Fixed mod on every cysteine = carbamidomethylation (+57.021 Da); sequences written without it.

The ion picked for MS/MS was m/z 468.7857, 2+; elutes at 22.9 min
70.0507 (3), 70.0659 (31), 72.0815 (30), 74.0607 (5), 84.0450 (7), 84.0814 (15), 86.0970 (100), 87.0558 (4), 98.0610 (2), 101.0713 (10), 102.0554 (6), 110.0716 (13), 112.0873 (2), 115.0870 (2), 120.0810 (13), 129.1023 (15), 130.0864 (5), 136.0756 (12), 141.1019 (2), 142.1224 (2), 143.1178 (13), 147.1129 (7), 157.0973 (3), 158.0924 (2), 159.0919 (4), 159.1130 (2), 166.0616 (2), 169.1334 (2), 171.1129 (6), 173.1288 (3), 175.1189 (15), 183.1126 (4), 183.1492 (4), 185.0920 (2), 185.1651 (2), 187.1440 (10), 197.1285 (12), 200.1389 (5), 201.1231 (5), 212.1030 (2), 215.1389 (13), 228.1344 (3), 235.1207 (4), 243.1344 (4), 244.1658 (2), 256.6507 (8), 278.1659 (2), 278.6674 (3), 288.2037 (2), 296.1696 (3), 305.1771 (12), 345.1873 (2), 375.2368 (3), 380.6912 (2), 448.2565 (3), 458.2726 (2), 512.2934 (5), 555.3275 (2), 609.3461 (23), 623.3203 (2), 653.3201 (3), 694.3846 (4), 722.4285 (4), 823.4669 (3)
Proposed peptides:
1. LTLPHSIR (confidence 99%)
PTMs: none | Molecular formula: C42H73N13O11 | Calculated monoisotopic mass: 935.5553 Da | Precursor mass error: +1.7 ppm | Matched intensity: 56% | Backbone bonds with an ion: 6 of 7 | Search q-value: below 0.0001 | Protein's organism: Homo sapiens | Neutral mass: 935.557 Da | Order not shown by the fragments: L1-T2
Assignments:
70.0507 3 n/a
70.0659 31 imm. P
72.0815 30 n/a
74.0607 5 imm. T
84.0450 7 n/a
84.0814 15 n/a
86.0970 100 imm. L/I
87.0558 4 n/a
98.0610 2 n/a
101.0713 10 n/a
102.0554 6 n/a
110.0716 13 imm. H
112.0873 2 imm. R-NH3
115.0870 2 n/a
120.0810 13 n/a
129.1023 15 n/a
130.0864 5 n/a
136.0756 12 n/a
141.1019 2 n/a
142.1224 2 n/a
143.1178 13 n/a
147.1129 7 n/a
157.0973 3 n/a
158.0924 2 y1-NH3
159.0919 4 n/a
159.1130 2 n/a
166.0616 2 n/a
169.1334 2 n/a
171.1129 6 n/a
173.1288 3 internal SI-CO
175.1189 15 y1
183.1126 4 internal SI-H2O
183.1492 4 n/a
185.0920 2 n/a
185.1651 2 n/a
187.1440 10 a2
197.1285 12 b2-H2O
200.1389 5 n/a
201.1231 5 internal SI
212.1030 2 n/a
215.1389 13 b2
228.1344 3 n/a
235.1207 4 internal PH
243.1344 4 n/a
244.1658 2 n/a
256.6507 8 y4^2
278.1659 2 n/a
278.6674 3 n/a
288.2037 2 y2
296.1696 3 y5-H2O^2
305.1771 12 y5^2
345.1873 2 n/a
375.2368 3 y3
380.6912 2 n/a
448.2565 3 n/a
458.2726 2 n/a
512.2934 5 y4
555.3275 2 n/a
609.3461 23 y5
623.3203 2 n/a
653.3201 3 n/a
694.3846 4 n/a
722.4285 4 y6
823.4669 3 n/a

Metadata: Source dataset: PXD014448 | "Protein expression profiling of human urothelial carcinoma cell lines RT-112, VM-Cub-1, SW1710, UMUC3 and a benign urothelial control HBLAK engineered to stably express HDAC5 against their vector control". The sample was prepared from Homo sapiens. Sample details: strain: UM-UC-3; material: cultured cells; genotype: HDAC5 overexpression (lentiviral); health: urothelial carcinoma; medium: DMEM GlutaMAX with 10% fetal calf serum. Enzyme: trypsin. The spectra come from Q Exactive, and fragmentation was by HCD.